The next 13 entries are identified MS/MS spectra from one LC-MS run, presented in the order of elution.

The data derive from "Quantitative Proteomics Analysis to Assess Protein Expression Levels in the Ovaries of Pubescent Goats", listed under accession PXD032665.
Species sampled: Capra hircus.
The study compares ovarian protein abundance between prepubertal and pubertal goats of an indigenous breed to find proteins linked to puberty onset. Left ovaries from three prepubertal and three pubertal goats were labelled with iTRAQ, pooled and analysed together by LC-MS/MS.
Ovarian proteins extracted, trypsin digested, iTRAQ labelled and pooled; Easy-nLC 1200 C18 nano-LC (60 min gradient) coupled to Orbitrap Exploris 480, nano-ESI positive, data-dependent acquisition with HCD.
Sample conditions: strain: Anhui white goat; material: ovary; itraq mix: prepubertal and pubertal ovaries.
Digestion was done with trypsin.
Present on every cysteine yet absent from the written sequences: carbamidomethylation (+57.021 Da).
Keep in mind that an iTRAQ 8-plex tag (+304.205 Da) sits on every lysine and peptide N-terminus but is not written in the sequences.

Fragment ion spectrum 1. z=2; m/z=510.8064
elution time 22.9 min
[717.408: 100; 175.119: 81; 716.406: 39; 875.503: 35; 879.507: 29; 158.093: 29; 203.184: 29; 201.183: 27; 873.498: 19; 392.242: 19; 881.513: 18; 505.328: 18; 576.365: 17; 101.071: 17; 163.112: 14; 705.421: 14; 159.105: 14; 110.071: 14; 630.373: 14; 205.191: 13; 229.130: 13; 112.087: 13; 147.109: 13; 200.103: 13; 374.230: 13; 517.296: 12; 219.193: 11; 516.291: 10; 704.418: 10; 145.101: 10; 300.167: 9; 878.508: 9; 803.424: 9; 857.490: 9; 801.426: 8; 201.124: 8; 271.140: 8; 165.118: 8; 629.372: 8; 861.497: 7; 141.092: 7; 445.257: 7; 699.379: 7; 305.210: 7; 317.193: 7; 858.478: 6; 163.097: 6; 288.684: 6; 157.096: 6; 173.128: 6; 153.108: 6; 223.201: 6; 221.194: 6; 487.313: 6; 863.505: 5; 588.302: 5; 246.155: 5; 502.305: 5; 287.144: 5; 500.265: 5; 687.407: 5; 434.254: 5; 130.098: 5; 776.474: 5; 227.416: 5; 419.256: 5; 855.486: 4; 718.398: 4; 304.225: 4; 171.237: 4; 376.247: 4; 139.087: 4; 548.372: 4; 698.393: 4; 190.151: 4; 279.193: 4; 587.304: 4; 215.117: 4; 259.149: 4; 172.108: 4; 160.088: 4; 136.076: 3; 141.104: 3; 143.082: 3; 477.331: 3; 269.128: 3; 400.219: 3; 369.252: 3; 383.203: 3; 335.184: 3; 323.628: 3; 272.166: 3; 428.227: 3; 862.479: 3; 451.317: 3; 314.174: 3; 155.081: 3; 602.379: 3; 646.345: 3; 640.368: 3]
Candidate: SLAQAAR
How sure: 99%
PTMs: only the fixed ones
Formula: C36[13C]7H77N14[15N]O13
Mass error: -4.7 ppm
Intensity explained: 30%
Observed mass: 1019.598 Da
Order not fixed by the main ion series: none
Interpreted peaks: 175.12 = y1 | 158.09 = y1-17 | 392.24 = b1 | 505.33 = b2 | 576.37 = b3 | 101.07 = imm. Q | 229.13 = y2-17 | 112.09 = imm. R-17 | 516.29 = y5 | 704.42 = b4 | 300.17 = y3-17 | 271.14 = internal AQA | 629.37 = y6 | 445.26 = y4 | 305.21 = tag ion | 317.19 = y3 | 487.31 = b2-18 | 246.16 = y2 | 502.31 = precursor-17^2 | 687.41 = b4-17 | 548.37 = a3 | 477.33 = a2 | 428.23 = y4-17

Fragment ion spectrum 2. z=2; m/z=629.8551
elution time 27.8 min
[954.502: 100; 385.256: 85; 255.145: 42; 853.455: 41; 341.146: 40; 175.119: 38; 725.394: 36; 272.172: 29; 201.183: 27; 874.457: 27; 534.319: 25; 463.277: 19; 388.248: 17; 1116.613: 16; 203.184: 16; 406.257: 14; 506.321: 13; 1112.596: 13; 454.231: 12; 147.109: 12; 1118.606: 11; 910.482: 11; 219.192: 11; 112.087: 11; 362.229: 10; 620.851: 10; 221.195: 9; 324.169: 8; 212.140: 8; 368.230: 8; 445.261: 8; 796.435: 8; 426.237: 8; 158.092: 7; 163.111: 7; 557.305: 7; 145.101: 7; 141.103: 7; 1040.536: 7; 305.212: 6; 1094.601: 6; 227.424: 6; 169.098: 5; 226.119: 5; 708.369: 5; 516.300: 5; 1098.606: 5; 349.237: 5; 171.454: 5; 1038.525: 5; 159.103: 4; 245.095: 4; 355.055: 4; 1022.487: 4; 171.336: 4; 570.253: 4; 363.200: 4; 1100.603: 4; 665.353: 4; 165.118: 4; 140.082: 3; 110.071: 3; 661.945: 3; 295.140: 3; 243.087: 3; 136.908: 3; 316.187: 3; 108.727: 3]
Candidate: TGAPAGDLPR
How sure: 99%
PTMs: only the fixed ones
Formula: C47[13C]7H91N16[15N]O17
Mass error: -2.2 ppm
Intensity explained: 55%
Observed mass: 1257.696 Da
Order not fixed by the main ion series: P4-A5, G6-D7
Interpreted peaks: 385.26 = y3 | 255.15 = y2-17 | 853.46 = y9 | 341.15 = internal PAGD | 175.12 = y1 | 725.39 = y7 | 272.17 = y2 | 874.46 = b7 | 534.32 = b3 | 463.28 = b2 | 406.26 = b1 | 506.32 = a3 | 454.23 = internal PAGDL | 112.09 = imm. R-17 | 620.85 = precursor-18^2 | 368.23 = y3-17 | 796.44 = y8 | 158.09 = y1-17 | 557.31 = y5 | 141.10 = internal AP-28 | 305.21 = tag ion | 169.10 = internal AP | 226.12 = internal GAP | 708.37 = y7-17 | 363.20 = y7^2

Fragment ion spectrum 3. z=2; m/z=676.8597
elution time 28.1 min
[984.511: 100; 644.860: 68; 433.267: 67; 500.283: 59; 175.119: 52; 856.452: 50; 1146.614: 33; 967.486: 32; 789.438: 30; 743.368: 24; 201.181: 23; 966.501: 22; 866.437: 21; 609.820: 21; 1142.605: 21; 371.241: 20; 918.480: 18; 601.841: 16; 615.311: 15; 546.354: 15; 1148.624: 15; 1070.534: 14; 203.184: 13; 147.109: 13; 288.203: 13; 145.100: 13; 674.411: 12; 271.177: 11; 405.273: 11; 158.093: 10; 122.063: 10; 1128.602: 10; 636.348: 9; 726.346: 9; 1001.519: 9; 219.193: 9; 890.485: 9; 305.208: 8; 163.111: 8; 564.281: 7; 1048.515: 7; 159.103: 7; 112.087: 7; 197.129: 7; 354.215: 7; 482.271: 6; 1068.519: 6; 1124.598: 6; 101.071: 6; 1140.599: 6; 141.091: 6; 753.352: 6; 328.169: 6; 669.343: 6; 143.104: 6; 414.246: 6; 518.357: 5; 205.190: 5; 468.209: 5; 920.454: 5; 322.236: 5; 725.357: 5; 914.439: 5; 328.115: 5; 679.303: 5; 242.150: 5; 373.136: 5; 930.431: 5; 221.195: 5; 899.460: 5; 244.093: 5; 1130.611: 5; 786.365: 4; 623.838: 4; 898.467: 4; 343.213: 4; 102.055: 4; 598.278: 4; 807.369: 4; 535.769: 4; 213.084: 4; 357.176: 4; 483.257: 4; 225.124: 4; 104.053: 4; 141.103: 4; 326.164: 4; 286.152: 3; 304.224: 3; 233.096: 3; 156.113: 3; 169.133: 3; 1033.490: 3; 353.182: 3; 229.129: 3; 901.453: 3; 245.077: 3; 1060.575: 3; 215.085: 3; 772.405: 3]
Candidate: QLQDEM(ox)LR
How sure: 99%
PTMs: oxidation on M6
Formula: C49[13C]7H97N16[15N]O19S
Mass error: -1.8 ppm
Intensity explained: 46%
Observed mass: 1351.705 Da
Order not fixed by the main ion series: none
Interpreted peaks: 644.86 = precursor-64^2 | 433.27 = b1 | 500.28 = y4-64 | 175.12 = y1 | 856.45 = y7-64 | 789.44 = b4 | 743.37 = y6-64 | 371.24 = y3-64 | 918.48 = b5 | 615.31 = y5-64 | 546.35 = b2 | 288.20 = y2 | 674.41 = b3 | 271.18 = y2-17 | 405.27 = a1 | 158.09 = y1-17 | 1001.52 = b6-64 | 890.49 = a5 | 564.28 = y4 | 112.09 = imm. R-17 | 101.07 = imm. Q | 518.36 = a2 | 920.45 = y7 | 679.30 = y5 | 373.14 = internal QDE | 102.06 = imm. E | 807.37 = y6 | 357.18 = internal LQD | 104.05 = imm. M | 901.45 = b5-17 | 772.41 = b4-17

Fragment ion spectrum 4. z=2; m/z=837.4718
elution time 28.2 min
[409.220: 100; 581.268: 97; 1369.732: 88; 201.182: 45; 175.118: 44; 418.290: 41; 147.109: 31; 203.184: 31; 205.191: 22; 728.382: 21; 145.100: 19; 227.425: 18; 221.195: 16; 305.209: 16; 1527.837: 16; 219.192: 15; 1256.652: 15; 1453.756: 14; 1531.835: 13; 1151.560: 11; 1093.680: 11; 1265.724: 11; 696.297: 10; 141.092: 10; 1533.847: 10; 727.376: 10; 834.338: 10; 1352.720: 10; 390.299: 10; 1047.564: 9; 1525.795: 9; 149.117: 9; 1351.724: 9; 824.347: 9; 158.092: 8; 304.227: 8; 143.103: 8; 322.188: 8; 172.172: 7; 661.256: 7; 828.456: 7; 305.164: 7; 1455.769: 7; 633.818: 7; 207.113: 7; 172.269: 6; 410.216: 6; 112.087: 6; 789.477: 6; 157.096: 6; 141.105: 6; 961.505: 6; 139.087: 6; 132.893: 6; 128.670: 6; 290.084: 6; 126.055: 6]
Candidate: LKQDGDSFR
How sure: 99%
PTMs: only the fixed ones
Formula: C59[13C]14H120N20[15N]2O22
Mass error: -4.0 ppm
Intensity explained: 42%
Observed mass: 1672.929 Da
Order not fixed by the main ion series: G5-D6
Interpreted peaks: 409.22 = y3 | 581.27 = y5 | 175.12 = y1 | 418.29 = b1 | 305.21 = tag ion | 1256.65 = y8 | 1093.68 = b4 | 1265.72 = b6 | 696.30 = y6 | 390.30 = a1 | 824.35 = y7 | 158.09 = y1-17 | 322.19 = y2 | 828.46 = precursor-18^2 | 305.16 = y2-17 | 112.09 = imm. R-17

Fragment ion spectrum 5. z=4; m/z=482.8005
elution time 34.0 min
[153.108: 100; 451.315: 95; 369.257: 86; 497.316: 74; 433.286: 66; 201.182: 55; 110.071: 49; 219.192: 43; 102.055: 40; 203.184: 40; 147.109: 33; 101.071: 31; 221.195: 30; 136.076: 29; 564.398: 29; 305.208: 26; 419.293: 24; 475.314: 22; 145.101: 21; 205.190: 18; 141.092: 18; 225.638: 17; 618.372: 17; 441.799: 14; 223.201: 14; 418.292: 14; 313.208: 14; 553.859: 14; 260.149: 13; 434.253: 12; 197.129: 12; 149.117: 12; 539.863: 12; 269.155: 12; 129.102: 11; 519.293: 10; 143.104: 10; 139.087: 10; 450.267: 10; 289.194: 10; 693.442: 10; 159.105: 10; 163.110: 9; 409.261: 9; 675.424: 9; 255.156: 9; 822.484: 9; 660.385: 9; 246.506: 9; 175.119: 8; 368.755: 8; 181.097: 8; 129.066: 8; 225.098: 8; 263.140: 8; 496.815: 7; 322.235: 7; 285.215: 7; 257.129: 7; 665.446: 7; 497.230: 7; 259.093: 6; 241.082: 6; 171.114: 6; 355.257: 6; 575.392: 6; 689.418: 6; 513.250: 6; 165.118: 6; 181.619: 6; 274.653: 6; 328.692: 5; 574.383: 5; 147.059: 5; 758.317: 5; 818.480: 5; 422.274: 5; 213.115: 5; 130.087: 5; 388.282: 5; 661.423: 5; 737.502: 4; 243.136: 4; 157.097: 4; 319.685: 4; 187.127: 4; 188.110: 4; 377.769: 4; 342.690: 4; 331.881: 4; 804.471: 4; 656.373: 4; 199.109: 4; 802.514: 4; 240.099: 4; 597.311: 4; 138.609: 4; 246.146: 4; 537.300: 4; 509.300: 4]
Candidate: KQQIEELK
How sure: 95%
PTMs: only the fixed ones
Formula: C65[13C]21H150N21[15N]3O24
Mass error: -7.3 ppm
Intensity explained: 34%
Observed mass: 1927.173 Da
Order not fixed by the main ion series: none
Interpreted peaks: 451.32 = y1 | 369.26 = b1^2 | 497.32 = b3^2 | 433.29 = b2^2 | 102.06 = imm. E | 101.07 = imm. Q | 564.40 = y2 | 305.21 = tag ion | 618.37 = b5^2 | 553.86 = b4^2 | 693.44 = y3 | 675.42 = y3-18 | 822.48 = y4 | 737.50 = b1 | 804.47 = y4-18

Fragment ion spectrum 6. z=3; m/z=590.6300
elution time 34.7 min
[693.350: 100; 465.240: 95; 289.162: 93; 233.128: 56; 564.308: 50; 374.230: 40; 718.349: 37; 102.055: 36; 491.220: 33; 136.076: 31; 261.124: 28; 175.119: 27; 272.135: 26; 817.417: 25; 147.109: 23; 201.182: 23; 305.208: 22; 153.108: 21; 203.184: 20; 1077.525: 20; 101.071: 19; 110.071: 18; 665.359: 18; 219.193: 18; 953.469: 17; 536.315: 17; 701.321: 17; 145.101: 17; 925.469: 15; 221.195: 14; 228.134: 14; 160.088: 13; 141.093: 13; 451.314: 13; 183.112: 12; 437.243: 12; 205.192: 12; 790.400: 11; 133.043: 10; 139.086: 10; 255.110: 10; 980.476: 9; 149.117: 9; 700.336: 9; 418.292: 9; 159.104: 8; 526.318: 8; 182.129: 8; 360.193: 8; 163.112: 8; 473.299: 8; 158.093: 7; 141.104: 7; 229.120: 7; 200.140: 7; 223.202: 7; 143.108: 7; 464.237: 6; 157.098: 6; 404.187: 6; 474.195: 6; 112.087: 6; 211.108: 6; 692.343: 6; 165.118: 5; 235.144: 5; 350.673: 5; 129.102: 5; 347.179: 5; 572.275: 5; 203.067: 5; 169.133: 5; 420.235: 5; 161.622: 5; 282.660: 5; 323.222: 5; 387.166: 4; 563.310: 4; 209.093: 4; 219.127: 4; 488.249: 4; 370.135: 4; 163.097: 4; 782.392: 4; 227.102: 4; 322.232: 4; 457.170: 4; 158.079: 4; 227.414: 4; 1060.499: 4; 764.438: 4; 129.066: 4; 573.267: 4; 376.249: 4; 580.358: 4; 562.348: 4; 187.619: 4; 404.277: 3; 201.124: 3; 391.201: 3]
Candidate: CVEPYVQVSDNR
How sure: 99%
PTMs: only the fixed ones
Formula: C68[13C]7H120N21[15N]O25S
Mass error: -2.2 ppm
Intensity explained: 64%
Observed mass: 1768.868 Da
Order not fixed by the main ion series: Q7-V8
Interpreted peaks: 693.35 = b3 | 465.24 = b1 | 289.16 = y2 | 233.13 = internal PY-28 | 564.31 = b2 | 718.35 = y6 | 102.06 = imm. E | 491.22 = y4 | 136.08 = imm. Y | 261.12 = internal PY | 175.12 = y1 | 272.14 = y2-17 | 817.42 = y7 | 1077.53 = y9 | 101.07 = imm. Q | 665.36 = a3 | 953.47 = b5 | 536.32 = a2 | 701.32 = y6-17 | 925.47 = a5 | 228.13 = internal VQ | 437.24 = a1 | 790.40 = b4 | 133.04 = imm. C(cam) | 980.48 = y8 | 700.34 = y6-18 | 360.19 = internal PYV | 158.09 = y1-17 | 200.14 = internal VQ-28 | 404.19 = y3 | 474.20 = y4-17 | 112.09 = imm. R-17 | 350.67 = y6-18^2 | 572.28 = y5-18 | 203.07 = internal SD | 387.17 = y3-17 | 209.09 = internal EP-18 | 488.25 = internal PYVQ | 227.10 = internal EP | 1060.50 = y9-17 | 573.27 = y5-17

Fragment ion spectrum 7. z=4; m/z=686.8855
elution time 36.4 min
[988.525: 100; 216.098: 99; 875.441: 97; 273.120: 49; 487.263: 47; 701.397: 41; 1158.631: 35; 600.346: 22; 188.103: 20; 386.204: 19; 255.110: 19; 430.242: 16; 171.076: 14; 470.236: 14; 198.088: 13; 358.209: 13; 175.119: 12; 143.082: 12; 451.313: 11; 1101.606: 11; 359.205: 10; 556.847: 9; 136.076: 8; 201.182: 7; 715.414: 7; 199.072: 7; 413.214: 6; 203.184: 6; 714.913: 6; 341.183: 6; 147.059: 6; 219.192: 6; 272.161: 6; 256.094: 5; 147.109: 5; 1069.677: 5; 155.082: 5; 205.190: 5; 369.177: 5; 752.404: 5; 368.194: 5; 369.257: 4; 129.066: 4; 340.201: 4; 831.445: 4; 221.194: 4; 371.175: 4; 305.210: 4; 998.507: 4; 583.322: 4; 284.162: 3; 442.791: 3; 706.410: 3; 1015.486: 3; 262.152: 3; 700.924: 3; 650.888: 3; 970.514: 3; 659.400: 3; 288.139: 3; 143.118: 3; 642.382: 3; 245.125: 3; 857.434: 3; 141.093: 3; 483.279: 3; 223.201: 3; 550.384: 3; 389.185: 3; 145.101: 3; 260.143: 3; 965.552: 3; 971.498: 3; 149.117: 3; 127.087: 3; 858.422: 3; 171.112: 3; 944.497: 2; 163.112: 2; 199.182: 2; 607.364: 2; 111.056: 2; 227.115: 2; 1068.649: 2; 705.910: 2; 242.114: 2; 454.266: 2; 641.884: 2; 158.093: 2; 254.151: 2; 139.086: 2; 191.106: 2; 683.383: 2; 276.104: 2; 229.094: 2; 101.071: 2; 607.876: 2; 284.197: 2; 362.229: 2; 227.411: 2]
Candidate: KFLDTSQYSTPGSSSVK
How sure: 90%
PTMs: only the fixed ones
Formula: C101[13C]21H198N29[15N]3O38
Mass error: -1.1 ppm
Intensity explained: 9%
Observed mass: 2743.513 Da
Order not fixed by the main ion series: L3-D4, Y8-T10, P11-S15
Interpreted peaks: 451.31 = y1 | 556.85 = b4^2 | 136.08 = imm. Y | 715.41 = b7^2+i | 714.91 = b7^2 | 369.26 = b1^2 | 831.45 = b9-17^2 | 305.21 = tag ion | 442.79 = b2^2 | 706.41 = b7-18^2+i | 650.89 = b6^2 | 642.38 = b6-18^2+i | 483.28 = y7^2 | 550.38 = y2 | 965.55 = y7 | 607.36 = b5^2 | 705.91 = b7-18^2 | 641.88 = b6-18^2 | 101.07 = imm. Q

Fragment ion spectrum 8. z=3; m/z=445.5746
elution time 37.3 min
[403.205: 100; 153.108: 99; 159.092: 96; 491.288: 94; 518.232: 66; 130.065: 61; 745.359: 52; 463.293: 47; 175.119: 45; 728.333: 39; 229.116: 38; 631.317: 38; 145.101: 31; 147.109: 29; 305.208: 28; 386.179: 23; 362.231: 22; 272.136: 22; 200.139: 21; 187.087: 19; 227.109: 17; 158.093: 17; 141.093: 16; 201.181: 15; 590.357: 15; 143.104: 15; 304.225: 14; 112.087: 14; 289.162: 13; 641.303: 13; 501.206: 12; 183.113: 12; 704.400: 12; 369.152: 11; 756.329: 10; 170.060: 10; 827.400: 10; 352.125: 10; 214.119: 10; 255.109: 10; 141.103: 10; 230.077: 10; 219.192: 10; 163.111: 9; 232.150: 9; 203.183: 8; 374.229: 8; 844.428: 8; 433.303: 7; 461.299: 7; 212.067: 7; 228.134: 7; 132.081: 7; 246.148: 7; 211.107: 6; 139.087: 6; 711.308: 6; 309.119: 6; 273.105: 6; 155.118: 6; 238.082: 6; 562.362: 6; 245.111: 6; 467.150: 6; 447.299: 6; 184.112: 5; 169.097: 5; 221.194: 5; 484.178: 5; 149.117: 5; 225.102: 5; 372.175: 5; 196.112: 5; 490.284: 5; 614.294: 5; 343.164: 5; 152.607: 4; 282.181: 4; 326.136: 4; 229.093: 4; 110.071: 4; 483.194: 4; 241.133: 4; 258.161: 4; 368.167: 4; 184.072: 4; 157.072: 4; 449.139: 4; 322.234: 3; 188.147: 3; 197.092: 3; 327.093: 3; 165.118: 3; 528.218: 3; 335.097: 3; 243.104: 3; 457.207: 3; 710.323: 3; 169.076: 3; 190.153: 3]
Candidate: WVNLDNNR
How sure: 99%
PTMs: only the fixed ones
Formula: C51[13C]7H91N18[15N]O17
Mass error: -1.9 ppm
Intensity explained: 54%
Observed mass: 1333.702 Da
Order not fixed by the main ion series: none
Interpreted peaks: 403.21 = y3 | 159.09 = imm. W | 491.29 = b1 | 518.23 = y4 | 745.36 = y6 | 463.29 = a1 | 175.12 = y1 | 728.33 = y6-17 | 229.12 = internal LD | 631.32 = y5 | 386.18 = y3-17 | 272.14 = y2-17 | 200.14 = internal NL-28 | 158.09 = y1-17 | 590.36 = b2 | 112.09 = imm. R-17 | 289.16 = y2 | 501.21 = y4-17 | 704.40 = b3 | 827.40 = y7-17 | 214.12 = internal VN | 230.08 = internal DN | 844.43 = y7 | 228.13 = internal NL | 562.36 = a2 | 614.29 = y5-17 | 343.16 = internal NLD | 229.09 = internal NN | 457.21 = internal NLDN

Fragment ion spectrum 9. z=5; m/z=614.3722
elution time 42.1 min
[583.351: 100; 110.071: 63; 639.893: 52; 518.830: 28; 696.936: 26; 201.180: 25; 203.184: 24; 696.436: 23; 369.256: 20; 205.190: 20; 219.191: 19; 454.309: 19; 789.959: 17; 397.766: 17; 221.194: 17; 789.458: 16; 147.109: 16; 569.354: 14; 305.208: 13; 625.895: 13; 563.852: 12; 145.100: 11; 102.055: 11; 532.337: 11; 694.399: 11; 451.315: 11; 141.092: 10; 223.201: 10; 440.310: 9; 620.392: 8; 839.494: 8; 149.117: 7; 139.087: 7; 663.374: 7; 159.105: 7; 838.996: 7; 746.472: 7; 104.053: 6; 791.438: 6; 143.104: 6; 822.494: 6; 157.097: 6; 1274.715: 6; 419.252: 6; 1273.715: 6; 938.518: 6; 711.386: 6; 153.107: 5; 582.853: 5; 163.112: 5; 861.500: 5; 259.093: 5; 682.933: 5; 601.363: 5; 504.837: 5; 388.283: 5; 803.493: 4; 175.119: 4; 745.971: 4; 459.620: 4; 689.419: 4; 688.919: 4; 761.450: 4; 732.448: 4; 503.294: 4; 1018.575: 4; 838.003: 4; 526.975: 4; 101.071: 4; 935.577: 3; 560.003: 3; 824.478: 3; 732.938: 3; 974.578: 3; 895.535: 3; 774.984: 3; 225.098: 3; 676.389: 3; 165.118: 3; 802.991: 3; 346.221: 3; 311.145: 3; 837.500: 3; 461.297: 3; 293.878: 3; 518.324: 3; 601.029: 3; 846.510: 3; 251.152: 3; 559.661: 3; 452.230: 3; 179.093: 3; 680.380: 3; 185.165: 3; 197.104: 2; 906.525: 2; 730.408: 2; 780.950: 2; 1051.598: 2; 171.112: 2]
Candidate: KGLEELLVGGSHLKENK
How sure: 99%
PTMs: only the fixed ones
Formula: C109[13C]28H235N35[15N]4O38
Mass error: -7.5 ppm
Intensity explained: 57%
Observed mass: 3066.825 Da
Order not fixed by the main ion series: E15-N16
Interpreted peaks: 583.35 = b5^2 | 110.07 = imm. H | 639.89 = b6^2 | 518.83 = b4^2 | 696.94 = b7^2+i | 696.44 = b7^2 | 369.26 = b1^2 | 454.31 = b3^2 | 789.96 = y9^2+i | 397.77 = b2^2 | 789.46 = y9^2 | 305.21 = tag ion | 563.85 = y4^2 | 102.06 = imm. E | 694.40 = y3 | 451.32 = y1 | 620.39 = y5^2 | 839.49 = y10^2+i | 839.00 = y10^2 | 746.47 = b8^2+i | 157.10 = internal VG | 259.09 = internal EE | 803.49 = b10^2+i | 745.97 = b8^2 | 459.62 = y6^3 | 689.42 = y6^2+i | 688.92 = y6^2 | 838.00 = b11-17^2 | 895.54 = y11^2 | 225.10 = internal SH | 676.39 = y3-18 | 802.99 = b10^2 | 837.50 = b11-18^2 | 846.51 = b11^2 | 559.66 = y10^3 | 197.10 = internal SH-28 | 906.53 = b12-17^2 | 780.95 = y9-17^2 | 171.11 = internal GL
Further peaks fit a co-eluting peptide: NLMQLNLAHNTLR, 3+, precursor 614.68. Ions: 175.12 = y1 | 532.34 = b2 | 663.37 = b3 | 711.39 = y6 | 791.44 = b4 | 1051.60 = y9

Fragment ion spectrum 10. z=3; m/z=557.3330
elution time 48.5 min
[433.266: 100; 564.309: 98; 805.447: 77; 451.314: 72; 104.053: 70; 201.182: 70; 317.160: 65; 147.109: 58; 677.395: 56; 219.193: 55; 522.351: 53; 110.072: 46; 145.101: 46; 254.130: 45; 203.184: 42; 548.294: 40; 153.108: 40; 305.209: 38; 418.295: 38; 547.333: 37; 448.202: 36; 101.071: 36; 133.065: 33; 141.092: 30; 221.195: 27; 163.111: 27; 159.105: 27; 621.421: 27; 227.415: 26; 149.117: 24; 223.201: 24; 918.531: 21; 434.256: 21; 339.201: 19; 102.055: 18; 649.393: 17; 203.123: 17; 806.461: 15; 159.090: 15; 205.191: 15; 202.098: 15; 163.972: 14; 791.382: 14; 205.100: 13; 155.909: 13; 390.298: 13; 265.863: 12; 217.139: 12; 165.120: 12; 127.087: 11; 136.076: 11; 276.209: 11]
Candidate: QMLQLMVAK
How sure: 99%
PTMs: only the fixed ones
Formula: C60[13C]14H132N18[15N]2O18S2
Mass error: -6.5 ppm
Intensity explained: 38%
Observed mass: 1668.977 Da
Order not fixed by the main ion series: none
Interpreted peaks: 433.27 = b1 | 564.31 = b2 | 805.45 = b4 | 451.31 = y1 | 104.05 = imm. M | 677.40 = b3 | 522.35 = y2 | 305.21 = tag ion | 101.07 = imm. Q | 621.42 = y3 | 918.53 = b5 | 649.39 = a3

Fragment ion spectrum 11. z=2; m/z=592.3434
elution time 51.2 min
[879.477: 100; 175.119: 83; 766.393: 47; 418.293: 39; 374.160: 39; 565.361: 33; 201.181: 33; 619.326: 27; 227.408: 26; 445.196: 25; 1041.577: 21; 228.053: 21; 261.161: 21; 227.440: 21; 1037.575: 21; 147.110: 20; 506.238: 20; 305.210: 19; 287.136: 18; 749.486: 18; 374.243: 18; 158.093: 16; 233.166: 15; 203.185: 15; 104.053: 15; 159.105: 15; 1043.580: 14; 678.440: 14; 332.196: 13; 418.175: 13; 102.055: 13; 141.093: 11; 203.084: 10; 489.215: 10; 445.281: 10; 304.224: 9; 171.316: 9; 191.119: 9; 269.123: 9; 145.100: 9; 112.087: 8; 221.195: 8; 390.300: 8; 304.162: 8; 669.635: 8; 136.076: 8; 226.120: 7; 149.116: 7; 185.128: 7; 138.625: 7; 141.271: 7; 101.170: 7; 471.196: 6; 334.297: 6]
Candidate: LFLAMER
How sure: 99%
PTMs: only the fixed ones
Formula: C47[13C]7H90N13[15N]O13S
Mass error: -1.3 ppm
Intensity explained: 41%
Observed mass: 1182.672 Da
Order not fixed by the main ion series: none
Interpreted peaks: 175.12 = y1 | 766.39 = y6 | 418.29 = b1 | 565.36 = b2 | 619.33 = y5 | 506.24 = y4 | 305.21 = tag ion | 287.14 = y2-17 | 749.49 = b4 | 158.09 = y1-17 | 104.05 = imm. M | 332.20 = internal FLA | 418.18 = y3-17 | 102.06 = imm. E | 489.22 = y4-17 | 112.09 = imm. R-17 | 390.30 = a1 | 304.16 = y2

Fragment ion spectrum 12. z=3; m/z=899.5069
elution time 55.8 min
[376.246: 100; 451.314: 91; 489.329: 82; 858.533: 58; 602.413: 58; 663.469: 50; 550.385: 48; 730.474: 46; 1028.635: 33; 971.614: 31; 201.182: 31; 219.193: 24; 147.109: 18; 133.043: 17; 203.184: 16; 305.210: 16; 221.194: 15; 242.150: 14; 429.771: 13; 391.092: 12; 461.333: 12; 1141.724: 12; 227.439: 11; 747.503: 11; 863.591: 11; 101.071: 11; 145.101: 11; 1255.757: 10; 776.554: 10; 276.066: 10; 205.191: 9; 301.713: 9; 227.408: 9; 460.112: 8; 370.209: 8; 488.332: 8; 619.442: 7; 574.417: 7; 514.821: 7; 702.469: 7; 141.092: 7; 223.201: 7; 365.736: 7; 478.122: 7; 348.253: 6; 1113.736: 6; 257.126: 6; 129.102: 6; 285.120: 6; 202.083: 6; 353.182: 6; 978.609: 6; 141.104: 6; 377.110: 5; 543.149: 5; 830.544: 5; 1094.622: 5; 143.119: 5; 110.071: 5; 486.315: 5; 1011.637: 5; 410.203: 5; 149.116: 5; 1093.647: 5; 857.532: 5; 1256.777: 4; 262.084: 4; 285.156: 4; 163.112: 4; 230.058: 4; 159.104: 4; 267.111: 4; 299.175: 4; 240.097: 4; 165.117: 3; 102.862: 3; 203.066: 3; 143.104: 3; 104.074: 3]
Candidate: AILQQLGLNSTCDDSILVK
How sure: 99%
PTMs: only the fixed ones
Formula: C103[13C]14H202N30[15N]2O37S
Mass error: -1.9 ppm
Intensity explained: 69%
Observed mass: 2695.499 Da
Order not fixed by the main ion series: S10-C12
Interpreted peaks: 376.25 = b1 | 451.31 = y1 | 489.33 = b2 | 858.53 = b5 | 602.41 = b3 | 663.47 = y3 | 550.39 = y2 | 730.47 = b4 | 1028.64 = b7 | 971.61 = b6 | 133.04 = imm. C(cam) | 305.21 = tag ion | 242.15 = internal LQ | 391.09 = internal CDD | 461.33 = a2 | 1141.72 = b8 | 863.59 = y5 | 101.07 = imm. Q | 1255.76 = b9 | 776.55 = y4 | 276.07 = internal CD | 370.21 = internal LQQ | 574.42 = a3 | 478.12 = internal CDDS | 348.25 = a1 | 257.13 = internal QQ | 202.08 = internal NS | 978.61 = y6 | 377.11 = internal TCD | 1093.65 = y7 | 262.08 = internal TC | 285.16 = internal GLN | 203.07 = internal DS

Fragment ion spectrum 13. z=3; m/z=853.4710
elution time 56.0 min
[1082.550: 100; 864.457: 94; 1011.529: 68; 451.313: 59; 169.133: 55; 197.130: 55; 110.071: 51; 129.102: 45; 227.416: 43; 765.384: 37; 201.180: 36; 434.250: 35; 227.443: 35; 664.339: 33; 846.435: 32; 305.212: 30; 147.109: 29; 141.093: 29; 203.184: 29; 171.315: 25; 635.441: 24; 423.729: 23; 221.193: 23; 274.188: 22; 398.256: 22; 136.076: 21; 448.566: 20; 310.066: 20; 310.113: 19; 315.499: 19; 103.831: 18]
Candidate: ETETVFAPVIQAGM(ox)EALK
How sure: 90%
PTMs: oxidation on M14
Formula: C100[13C]14H188N26[15N]2O35S
Mass error: -0.4 ppm
Intensity explained: 47%
Observed mass: 2557.391 Da
Order not fixed by the main ion series: T2-E3, P8-E15, A16-L17
Interpreted peaks: 1082.55 = b7 | 864.46 = b5 | 1011.53 = b6 | 451.31 = y1 | 765.38 = b4 | 434.25 = b1 | 664.34 = b3 | 846.44 = b5-18 | 305.21 = tag ion | 635.44 = y3 | 274.19 = y2-17^2